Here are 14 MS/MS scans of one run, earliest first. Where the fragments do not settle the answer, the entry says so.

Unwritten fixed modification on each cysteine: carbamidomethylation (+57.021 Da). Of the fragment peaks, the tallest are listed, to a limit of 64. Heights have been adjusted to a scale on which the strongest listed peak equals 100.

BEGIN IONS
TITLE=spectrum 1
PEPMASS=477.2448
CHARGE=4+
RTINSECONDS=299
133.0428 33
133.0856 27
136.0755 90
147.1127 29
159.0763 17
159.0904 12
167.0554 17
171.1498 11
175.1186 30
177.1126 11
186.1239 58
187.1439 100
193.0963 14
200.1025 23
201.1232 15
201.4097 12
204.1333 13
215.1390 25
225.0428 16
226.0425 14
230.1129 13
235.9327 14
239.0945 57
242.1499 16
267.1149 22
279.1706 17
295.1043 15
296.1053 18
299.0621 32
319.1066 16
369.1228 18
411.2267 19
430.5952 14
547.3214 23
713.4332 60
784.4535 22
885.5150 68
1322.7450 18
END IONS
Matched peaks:
133.04,immonium C(cam)
147.11,y1
159.08,b2
319.11,b3
713.43,y6
885.52,y8
Call: SACSQCITITAPLRAEK
Reliability: 90%
Next best: none found
Explained intensity: 22%; Protein's organism: Helicobacter pylori; Neutral mass: 1904.950 Da

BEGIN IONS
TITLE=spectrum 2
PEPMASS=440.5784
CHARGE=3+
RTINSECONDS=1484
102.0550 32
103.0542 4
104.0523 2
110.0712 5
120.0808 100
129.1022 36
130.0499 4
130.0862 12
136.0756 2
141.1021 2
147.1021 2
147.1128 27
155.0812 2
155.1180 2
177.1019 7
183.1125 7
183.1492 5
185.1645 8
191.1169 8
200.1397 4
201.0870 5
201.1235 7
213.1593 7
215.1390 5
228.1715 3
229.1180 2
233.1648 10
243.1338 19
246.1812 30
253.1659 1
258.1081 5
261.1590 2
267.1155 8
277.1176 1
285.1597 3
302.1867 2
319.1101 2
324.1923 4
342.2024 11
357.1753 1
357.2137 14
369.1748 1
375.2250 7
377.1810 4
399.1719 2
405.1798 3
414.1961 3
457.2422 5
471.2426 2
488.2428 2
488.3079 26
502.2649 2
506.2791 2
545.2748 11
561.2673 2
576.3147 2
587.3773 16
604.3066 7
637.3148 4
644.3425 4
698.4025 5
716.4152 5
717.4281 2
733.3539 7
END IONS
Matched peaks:
102.06,immonium E
120.08,immonium F
129.10,y1-H2O
130.09,y1-NH3
147.11,y1
183.11,b2-NH3
185.16,int VL-CO
200.14,b2
201.09,int AE
201.12,int EV-CO
213.16,int VL
215.14,int LE-CO
228.17,y2-H2O
229.12,int EV
243.13,int LE
246.18,y2
253.17,b3-H2O
258.11,int AEG
277.12,int FE
324.19,int EVL-H2O
342.20,int EVL
357.21,y3-H2O
375.23,y3
405.18,int AEGF
457.24,b5
471.24,int EVLE
488.31,y4
576.31,a6
587.38,y5
604.31,b6
698.40,y6-H2O
716.42,y6
733.35,b7
Call: AKAEGFEVLEVK
Reliability: 99%
Next best: none found
Explained intensity: 80%; Protein's organism: Helicobacter pylori; Neutral mass: 1318.713 Da

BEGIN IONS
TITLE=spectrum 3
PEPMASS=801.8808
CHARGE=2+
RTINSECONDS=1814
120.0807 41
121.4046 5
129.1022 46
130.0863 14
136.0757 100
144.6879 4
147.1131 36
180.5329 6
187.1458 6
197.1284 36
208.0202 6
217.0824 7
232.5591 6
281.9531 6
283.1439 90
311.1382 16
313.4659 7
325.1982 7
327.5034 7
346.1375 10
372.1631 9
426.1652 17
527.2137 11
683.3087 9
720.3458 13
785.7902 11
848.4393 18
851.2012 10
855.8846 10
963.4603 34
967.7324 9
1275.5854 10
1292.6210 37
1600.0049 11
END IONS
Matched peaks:
120.08,immonium F
129.10,y1-H2O
130.09,y1-NH3
136.08,immonium Y
147.11,y1
217.08,int DT
283.14,a2
311.14,b2
426.17,b3
527.21,b4
720.35,y6
848.44,y7
963.46,y8
1275.59,y11-NH3
1292.62,y11
Call: YFDTLDKDEESLK
Reliability: 99%
Next best: none found
Explained intensity: 74%; Neutral mass: 1601.747 Da

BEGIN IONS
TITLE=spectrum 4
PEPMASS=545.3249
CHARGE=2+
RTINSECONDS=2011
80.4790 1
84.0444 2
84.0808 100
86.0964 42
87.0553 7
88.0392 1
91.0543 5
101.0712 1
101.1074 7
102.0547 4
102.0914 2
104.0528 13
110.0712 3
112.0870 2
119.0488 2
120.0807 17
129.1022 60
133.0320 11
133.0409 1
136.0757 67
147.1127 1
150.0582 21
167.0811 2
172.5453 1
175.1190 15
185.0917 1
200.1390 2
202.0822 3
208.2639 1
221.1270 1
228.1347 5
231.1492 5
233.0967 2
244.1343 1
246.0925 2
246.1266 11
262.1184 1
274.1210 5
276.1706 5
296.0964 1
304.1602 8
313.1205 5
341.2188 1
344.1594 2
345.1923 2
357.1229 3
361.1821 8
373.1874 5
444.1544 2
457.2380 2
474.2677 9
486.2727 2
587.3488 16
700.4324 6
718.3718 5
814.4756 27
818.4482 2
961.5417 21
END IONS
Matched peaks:
84.04,immonium E-H2O
84.08,immonium K-NH3
86.10,immonium L/I
87.06,immonium N
101.11,a1
102.05,immonium E
112.09,immonium R-NH3
120.08,immonium F
175.12,y1
276.17,b2
304.16,y2
341.22,int NLL
344.16,y3-NH3
361.18,y3
373.19,b3-NH3
457.24,y4-NH3
474.27,y4
486.27,b4-NH3
587.35,y5
700.43,y6
814.48,y7
961.54,y8
Call: KFNLLIGER
Reliability: 99%
Next best: none found
Explained intensity: 55%; Neutral mass: 1088.635 Da

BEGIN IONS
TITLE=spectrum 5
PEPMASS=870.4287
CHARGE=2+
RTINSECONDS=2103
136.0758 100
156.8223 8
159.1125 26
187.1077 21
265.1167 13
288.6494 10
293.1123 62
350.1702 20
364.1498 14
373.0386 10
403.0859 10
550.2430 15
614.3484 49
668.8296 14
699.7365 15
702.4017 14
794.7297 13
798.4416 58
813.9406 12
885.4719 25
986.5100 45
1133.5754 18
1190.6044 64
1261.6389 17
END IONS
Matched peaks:
136.08,immonium Y
159.11,a2
187.11,b2
265.12,int YE-CO
293.11,int YE
350.17,b3
364.15,int YEA
550.24,b5
614.35,y5
798.44,y7
885.47,y8
986.51,y9
1133.58,y10
1190.60,y11
1261.64,y12
Call: SVYEAGFTSPSPIQEK
Reliability: 99%
Next best: none found
Explained intensity: 84%; Protein's organism: Helicobacter pylori; Neutral mass: 1738.843 Da

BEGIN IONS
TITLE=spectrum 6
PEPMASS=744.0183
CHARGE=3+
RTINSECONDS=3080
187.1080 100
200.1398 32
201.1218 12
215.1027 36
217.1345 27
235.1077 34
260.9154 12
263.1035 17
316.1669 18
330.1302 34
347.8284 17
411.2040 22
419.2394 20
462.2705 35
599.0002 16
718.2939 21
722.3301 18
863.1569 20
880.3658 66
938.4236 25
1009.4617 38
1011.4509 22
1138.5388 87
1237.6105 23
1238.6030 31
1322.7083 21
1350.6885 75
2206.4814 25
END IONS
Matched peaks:
201.12,b3-H2O(2+)
419.24,b3
880.37,y7
1138.54,b9
1237.61,b10
1238.60,b10 isotope
1350.69,b11
Call: VYRPWGSYEVLHESGCYK
Reliability: 60%
Next best: anything else - 40%
Neutral mass: 2229.033 Da

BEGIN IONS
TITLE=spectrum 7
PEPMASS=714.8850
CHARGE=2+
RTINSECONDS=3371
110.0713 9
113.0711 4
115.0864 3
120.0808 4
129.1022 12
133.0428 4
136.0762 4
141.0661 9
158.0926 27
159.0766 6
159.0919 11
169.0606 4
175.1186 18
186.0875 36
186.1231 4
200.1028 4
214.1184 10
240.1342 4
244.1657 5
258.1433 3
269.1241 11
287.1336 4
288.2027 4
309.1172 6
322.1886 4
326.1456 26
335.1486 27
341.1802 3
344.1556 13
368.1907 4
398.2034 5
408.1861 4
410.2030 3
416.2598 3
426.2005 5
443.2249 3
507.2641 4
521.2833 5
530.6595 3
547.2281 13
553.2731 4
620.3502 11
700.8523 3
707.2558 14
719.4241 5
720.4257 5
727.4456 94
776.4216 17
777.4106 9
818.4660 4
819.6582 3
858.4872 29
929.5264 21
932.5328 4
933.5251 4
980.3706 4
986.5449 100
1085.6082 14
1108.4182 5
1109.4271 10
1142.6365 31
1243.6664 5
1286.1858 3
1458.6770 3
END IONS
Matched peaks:
141.07,int TG-H2O
158.09,a2
159.08,int TG
169.06,b2-NH3
175.12,y1
186.09,b2
214.12,int GVG
240.13,int TGV-H2O
258.14,int TGV
269.12,b3-H2O
287.13,b3
288.20,y2
326.15,b4-H2O
344.16,b4
416.26,y3
426.20,b5-NH3
443.22,b5
553.27,b7-H2O
727.45,y6
858.49,y7
929.53,y8
986.54,y9
1085.61,y10
1142.64,y11
1243.67,y12
Call: NATGVGAMPTIQIR
Reliability: 99%
Next best: none found
Explained intensity: 66%; Neutral mass: 1427.755 Da
Further peaks fit a co-eluting peptide: IAHQAVVVNVGASWCPDCR (3+), giving b3 322.19, y2 335.15, b5 521.28, y4 547.23, b6 620.35, y5 707.26, b7 719.42, b9 932.53, y7 980.37

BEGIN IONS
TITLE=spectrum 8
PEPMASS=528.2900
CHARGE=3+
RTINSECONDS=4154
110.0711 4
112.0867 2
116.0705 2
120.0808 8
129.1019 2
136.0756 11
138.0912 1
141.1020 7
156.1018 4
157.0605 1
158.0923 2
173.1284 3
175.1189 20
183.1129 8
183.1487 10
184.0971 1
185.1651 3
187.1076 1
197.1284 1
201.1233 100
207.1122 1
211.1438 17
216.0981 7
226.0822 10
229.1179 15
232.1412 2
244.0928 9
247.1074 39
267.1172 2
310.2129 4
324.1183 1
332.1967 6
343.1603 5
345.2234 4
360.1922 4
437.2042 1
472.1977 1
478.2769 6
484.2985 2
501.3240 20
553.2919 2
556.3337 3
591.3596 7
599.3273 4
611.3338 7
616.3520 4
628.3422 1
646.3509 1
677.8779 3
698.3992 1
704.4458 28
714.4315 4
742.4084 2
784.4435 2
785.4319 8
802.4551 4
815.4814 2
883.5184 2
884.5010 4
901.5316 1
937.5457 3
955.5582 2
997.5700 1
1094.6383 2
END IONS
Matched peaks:
112.09,immonium R-NH3
158.09,y1-NH3
175.12,y1
183.15,int PL-CO
187.11,int VS
201.12,a2
211.14,int PL
216.10,int NE-CO
226.08,int NE-H2O
229.12,b2
244.09,int NE
310.21,int PLV
343.16,b3
472.20,b4
484.30,y4-NH3
501.32,y4
556.33,y10(2+)
599.33,y5-NH3
616.35,y5
677.88,y12(2+)
698.40,y6-NH3
784.44,y7-H2O
785.43,y7-NH3
802.46,y7
883.52,y8-H2O
884.50,y8-NH3
901.53,y8
997.57,y9-NH3
1094.64,y10-NH3
Call: DLNEPLVSVDGLRR
Reliability: 99%
Next best: none found
Explained intensity: 59%; Neutral mass: 1581.848 Da

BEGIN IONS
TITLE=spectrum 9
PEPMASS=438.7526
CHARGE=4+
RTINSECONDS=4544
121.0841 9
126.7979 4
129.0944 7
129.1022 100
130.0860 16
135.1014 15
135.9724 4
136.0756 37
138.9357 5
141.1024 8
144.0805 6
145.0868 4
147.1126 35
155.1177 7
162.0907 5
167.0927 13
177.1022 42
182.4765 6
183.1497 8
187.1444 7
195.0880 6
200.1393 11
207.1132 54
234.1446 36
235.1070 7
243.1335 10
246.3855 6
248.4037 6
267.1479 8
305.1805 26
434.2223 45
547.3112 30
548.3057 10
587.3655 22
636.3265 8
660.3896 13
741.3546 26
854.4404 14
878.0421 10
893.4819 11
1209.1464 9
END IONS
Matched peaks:
129.10,y1-H2O
130.09,y1-NH3
147.11,y1
200.14,b2
234.14,y2
305.18,y3
434.22,y4
547.31,y5
660.39,y6
Call: KAPKDPINDLLIEASK
Reliability: 90%
Next best: none found
Explained intensity: 44%; Protein's organism: Helicobacter pylori; Neutral mass: 1750.981 Da

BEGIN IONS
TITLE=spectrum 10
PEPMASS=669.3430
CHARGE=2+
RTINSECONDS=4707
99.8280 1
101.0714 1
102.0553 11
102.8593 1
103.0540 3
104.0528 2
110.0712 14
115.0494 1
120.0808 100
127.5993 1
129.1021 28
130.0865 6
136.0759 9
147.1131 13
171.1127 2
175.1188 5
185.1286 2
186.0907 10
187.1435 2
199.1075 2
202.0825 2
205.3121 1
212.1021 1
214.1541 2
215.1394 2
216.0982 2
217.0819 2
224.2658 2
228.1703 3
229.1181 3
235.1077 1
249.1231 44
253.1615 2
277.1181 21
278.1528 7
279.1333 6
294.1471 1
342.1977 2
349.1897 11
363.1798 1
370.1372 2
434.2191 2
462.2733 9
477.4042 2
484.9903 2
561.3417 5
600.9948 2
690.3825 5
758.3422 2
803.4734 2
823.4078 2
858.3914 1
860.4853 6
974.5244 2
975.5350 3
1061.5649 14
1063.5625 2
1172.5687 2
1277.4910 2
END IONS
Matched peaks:
102.06,immonium E
104.05,immonium M
120.08,immonium F
129.10,y1-H2O
130.09,y1-NH3
147.11,y1
171.11,int GL
185.13,int IA
202.08,int SN
217.08,int ES
229.12,int EV
249.12,a2
277.12,b2
278.15,y2
349.19,y3
462.27,y4
561.34,y5
690.38,y6
803.47,y7
858.39,b8-H2O
860.49,y8
974.52,y9
975.54,y9 isotope
1061.56,y10
Call: FESNGLEVIAMK
Reliability: 99%
Next best: none found
Explained intensity: 76%; Protein's organism: Helicobacter pylori; Neutral mass: 1336.671 Da

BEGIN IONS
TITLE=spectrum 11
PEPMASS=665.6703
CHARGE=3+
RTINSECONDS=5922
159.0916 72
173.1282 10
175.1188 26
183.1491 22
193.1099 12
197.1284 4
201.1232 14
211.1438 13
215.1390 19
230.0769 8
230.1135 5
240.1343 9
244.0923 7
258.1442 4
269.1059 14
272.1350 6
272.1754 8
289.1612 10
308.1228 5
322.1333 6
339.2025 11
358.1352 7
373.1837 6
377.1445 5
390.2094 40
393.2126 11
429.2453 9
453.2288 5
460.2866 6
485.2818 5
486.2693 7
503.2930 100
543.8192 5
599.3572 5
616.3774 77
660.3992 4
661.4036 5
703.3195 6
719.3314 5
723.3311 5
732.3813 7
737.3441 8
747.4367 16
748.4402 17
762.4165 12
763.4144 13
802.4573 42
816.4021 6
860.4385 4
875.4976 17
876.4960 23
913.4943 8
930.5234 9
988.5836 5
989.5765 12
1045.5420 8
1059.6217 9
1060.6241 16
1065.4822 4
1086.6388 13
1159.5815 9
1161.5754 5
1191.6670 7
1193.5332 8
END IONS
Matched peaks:
159.09,immonium W
173.13,a2
175.12,y1
197.13,int LT-H2O
201.12,b2
215.14,int LT
230.08,int ND
230.11,int TQ
240.13,b3-H2O
244.09,int DQ
258.14,b3
272.14,y2-NH3
289.16,y2
308.12,int SGY
358.14,int NDQ
373.18,y3-NH3
390.21,y3
485.28,y4-H2O
486.27,y4-NH3
503.29,y4
616.38,y5
719.33,b7-H2O
737.34,b7
802.46,y6
913.49,y7-NH3
930.52,y7
1045.54,y8
1065.48,b10
1159.58,y9
1193.53,b11
Call: ISGYSTQVNDQWILTNR
Reliability: 99%
Next best: none found
Explained intensity: 62%; Protein's organism: Helicobacter pylori; Neutral mass: 1993.989 Da
Further peaks fit a co-eluting peptide: ELPLQSSIATLR (2+), giving y4 460.29, y6 660.40, y7 747.44, y8 875.50, y9 988.58

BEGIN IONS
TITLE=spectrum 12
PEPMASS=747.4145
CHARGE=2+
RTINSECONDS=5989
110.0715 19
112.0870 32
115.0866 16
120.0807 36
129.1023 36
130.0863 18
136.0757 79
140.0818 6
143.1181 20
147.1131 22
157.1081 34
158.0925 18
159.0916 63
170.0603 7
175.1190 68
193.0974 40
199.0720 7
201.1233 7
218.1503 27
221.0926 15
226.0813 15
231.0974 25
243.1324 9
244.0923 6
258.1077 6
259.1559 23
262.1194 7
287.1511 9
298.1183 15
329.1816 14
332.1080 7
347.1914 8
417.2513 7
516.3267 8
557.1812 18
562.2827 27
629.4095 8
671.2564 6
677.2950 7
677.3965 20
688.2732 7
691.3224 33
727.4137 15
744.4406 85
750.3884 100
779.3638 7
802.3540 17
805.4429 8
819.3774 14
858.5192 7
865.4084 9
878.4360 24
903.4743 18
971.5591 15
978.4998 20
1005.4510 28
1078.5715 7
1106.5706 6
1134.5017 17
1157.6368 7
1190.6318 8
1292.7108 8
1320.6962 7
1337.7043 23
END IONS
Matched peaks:
112.09,immonium R-NH3
120.08,immonium F
136.08,immonium Y
157.11,y1-H2O
158.09,y1-NH3
175.12,y1
287.15,b2-NH3
417.25,b3
516.33,b4
629.41,b5
727.41,b6-NH3
744.44,b6
750.39,y6
865.41,y7
971.56,b8
978.50,y8
1190.63,y10
1320.70,y11-NH3
1337.70,y11
Call: RFLVLDLNQGYR
Reliability: 99%
Next best: none found
Explained intensity: 45%; Neutral mass: 1492.814 Da

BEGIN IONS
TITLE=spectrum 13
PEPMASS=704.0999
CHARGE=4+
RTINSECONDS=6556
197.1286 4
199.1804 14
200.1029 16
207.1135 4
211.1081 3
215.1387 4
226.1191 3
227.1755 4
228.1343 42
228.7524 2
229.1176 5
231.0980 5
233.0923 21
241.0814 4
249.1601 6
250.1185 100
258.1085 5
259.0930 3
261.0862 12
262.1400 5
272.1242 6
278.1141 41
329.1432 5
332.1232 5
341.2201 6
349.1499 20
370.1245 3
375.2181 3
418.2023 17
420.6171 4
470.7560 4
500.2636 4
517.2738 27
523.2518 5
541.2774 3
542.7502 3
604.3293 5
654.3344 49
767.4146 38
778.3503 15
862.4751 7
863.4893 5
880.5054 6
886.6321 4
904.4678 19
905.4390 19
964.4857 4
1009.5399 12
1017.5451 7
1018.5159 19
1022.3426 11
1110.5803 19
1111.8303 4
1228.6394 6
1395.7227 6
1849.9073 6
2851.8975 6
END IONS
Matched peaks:
199.18,int IL-CO
200.10,int AQ
227.18,int IL
229.12,int LD
231.10,int TE
241.08,int EE-H2O
250.12,a2
258.11,int QE
259.09,int EE
261.09,b2-NH3
278.11,b2
329.14,int AQE
332.12,b3-NH3
349.15,b3
418.20,y3
517.27,y4
654.33,y5
767.41,y6
862.48,y7-H2O
880.51,y7
1009.54,y8
1110.58,y9
1395.72,y12
Call: NYAQEELDNNKVEGVTEILHVNER
Reliability: 90%
Next best: none found
Explained intensity: 61%; Neutral mass: 2812.370 Da

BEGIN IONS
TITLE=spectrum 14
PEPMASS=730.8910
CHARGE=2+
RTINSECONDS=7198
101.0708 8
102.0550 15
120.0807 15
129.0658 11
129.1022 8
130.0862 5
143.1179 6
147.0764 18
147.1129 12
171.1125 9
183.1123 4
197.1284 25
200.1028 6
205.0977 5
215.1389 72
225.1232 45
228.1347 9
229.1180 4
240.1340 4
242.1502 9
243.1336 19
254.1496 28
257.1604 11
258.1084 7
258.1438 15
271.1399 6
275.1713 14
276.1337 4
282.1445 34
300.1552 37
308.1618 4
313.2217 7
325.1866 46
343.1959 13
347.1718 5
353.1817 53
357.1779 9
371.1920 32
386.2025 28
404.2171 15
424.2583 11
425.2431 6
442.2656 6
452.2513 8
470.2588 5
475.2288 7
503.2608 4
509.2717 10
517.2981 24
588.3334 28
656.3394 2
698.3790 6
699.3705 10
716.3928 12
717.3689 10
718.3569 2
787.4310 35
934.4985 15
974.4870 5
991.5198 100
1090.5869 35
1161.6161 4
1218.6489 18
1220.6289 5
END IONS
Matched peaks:
101.07,immonium Q
102.06,a1
120.08,immonium F
129.07,int GA
129.10,y1-H2O
130.09,y1-NH3
143.12,int LG-CO
147.11,y1
171.11,int LG
200.10,int AQ
205.10,int GF
215.14,a2
225.12,b2-H2O
228.13,int GAV
242.15,int LGA
243.13,b2
257.16,y2-H2O
258.11,int EQ
258.14,y2-NH3
271.14,int AQA
275.17,y2
276.13,int GFA
282.14,b3-H2O
300.16,b3
343.20,a4
347.17,int FAQ
353.18,b4-H2O
371.19,b4
386.20,y3-H2O
404.22,y3
442.27,a5
452.25,b5-H2O
470.26,b5
509.27,b6-H2O
517.30,y4
588.33,y5
656.34,b7-H2O
698.38,y6-H2O
699.37,y6-NH3
716.39,y6
787.43,y7
934.50,y8
974.49,y9-NH3
991.52,y9
1090.59,y10
1161.62,y11
1218.65,y12
Call: ELGAVGFAQALEQK
Reliability: 99%
Next best: none found
Explained intensity: 81%; Neutral mass: 1459.767 Da

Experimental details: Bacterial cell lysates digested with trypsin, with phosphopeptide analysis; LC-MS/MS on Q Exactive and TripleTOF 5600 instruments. Sample conditions: organism: Helicobacter pylori. The protease here was trypsin.